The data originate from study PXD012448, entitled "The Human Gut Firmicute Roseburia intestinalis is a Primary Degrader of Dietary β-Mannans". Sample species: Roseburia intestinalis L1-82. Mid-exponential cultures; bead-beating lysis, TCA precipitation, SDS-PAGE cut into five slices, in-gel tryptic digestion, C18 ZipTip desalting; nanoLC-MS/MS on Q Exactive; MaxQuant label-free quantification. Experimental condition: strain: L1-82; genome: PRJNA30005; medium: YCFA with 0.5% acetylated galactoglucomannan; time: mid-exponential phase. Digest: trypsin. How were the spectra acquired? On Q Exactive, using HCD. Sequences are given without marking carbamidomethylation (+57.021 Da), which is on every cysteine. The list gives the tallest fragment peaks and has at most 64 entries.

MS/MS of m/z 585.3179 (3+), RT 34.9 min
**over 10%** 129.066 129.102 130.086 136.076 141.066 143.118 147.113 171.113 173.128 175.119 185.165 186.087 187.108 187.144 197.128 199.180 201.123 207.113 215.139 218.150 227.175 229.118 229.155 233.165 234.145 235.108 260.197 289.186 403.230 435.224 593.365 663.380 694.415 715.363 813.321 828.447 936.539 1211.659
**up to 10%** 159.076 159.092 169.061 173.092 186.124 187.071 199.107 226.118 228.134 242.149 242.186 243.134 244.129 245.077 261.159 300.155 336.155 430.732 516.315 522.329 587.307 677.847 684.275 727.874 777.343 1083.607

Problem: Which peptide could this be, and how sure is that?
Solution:
#1 AVEDKQFEITAYVIK: 99%

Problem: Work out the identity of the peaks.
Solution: [(129.102, "y1-H2O"), (130.086, "y1-NH3"), (136.076, "immonium Y"), (143.118, "a2"), (147.113, "y1"), (171.113, "b2"), (242.186, "y2-H2O"), (260.197, "y2"), (300.155, "b3"), (336.155, "int TAY"), (435.224, "int TAYV"), (522.329, "y4"), (593.365, "y5"), (694.415, "y6"), (936.539, "y8"), (1083.607, "y9"), (1211.659, "y10")]

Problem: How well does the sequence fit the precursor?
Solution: Calculated m/z: 585.3172; error: +1.2 ppm.